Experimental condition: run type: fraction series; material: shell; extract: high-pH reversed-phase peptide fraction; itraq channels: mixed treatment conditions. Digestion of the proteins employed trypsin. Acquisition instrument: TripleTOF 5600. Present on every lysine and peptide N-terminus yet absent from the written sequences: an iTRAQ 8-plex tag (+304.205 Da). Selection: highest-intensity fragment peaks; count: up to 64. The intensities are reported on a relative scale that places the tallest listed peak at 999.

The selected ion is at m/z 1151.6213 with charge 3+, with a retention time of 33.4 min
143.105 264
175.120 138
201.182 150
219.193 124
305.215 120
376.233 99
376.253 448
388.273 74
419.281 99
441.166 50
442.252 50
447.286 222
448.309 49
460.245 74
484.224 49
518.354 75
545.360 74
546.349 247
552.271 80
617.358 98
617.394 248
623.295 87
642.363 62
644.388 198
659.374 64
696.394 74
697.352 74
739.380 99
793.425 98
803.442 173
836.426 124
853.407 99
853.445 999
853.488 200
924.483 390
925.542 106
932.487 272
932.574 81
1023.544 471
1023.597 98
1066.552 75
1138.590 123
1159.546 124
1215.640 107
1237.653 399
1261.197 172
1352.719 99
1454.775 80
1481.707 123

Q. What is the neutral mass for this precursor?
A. Multiplying (m/z − 1.00728) by 3 gives a neutral mass of 3451.842 Da.

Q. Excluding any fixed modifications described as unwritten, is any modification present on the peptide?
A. Nope.

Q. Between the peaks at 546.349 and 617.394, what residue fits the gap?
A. The spacing comes out at 71.045. That corresponds to alanine (A), residue mass 71.037.

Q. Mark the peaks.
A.
y1 175.120
y4 460.245
y8 853.445
y9 924.483
y10 1023.544
y11 1138.590
y12 1237.653
y14 1481.707
y21 2+ 1261.197
b1 376.253
b2 447.286
b3 546.349
b4 617.394
b17 2+ 1215.640
y7-NH3 739.380
y8-NH3 836.426
a3 518.354

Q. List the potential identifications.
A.
  AAVAWEPNKPLSVEDVDVAPPQAGEVR [99%]

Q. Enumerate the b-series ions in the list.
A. b1, b2, b3, b4 and b17.

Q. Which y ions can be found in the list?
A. y1, y4, y8, y9, y10, y11, y12, y14 and y21.